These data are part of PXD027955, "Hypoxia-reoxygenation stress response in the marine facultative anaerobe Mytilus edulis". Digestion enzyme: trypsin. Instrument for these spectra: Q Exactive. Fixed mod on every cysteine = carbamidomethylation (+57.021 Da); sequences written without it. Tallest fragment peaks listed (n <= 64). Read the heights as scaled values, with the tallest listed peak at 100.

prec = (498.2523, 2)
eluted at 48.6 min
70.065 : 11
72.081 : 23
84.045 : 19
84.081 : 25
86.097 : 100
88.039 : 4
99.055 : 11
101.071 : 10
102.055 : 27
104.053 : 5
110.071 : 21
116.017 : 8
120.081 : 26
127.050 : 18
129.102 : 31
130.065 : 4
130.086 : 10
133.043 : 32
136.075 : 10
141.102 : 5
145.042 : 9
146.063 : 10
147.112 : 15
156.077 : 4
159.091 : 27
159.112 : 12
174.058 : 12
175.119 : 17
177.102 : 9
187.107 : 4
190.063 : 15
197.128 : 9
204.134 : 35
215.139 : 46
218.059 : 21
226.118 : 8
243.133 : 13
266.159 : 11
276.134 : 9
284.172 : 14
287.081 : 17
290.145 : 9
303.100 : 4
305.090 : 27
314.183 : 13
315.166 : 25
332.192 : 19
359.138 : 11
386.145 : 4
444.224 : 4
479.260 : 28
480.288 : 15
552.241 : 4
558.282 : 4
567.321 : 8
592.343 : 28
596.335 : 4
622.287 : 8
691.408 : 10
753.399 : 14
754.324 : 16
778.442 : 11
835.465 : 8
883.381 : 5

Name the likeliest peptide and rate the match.
CGSVLFQGK - 99%

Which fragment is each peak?
imm V = 72.081, imm Q-NH3 = 84.045, imm K-NH3 = 84.081, imm L/I = 86.097, imm Q = 101.071, imm F = 120.081, y1-H2O+ = 129.102, y1-NH3+ = 130.086, a1+ = 133.043, y1+ = 147.112, y2-NH3+ = 187.107, a2+ = 190.063, y2+ = 204.134, b2+ = 218.059, internal FQ = 276.134, b3-H2O+ = 287.081, b3+ = 305.090, y3-H2O+ = 314.183, y3-NH3+ = 315.166, y3+ = 332.192, b4-H2O+ = 386.145, y4+ = 479.260, y5+ = 592.343, y6+ = 691.408, y7+ = 778.442, y8+ = 835.465

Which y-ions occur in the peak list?
y1, y2, y3, y4, y5, y6, y7 and y8.

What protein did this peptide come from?
Sodium/potassium-transporting ATPase subunit alpha (MEDL_63208, A0A8S3V086), residues 528 to 536 (other genes whose proteins hold it: 2).

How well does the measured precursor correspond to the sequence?
The deviation from the calculated m/z of 498.2526 is -0.6 ppm.

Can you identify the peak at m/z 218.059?
m/z 218.059, ion b2+, the first 2 residues (CG), charge 1+.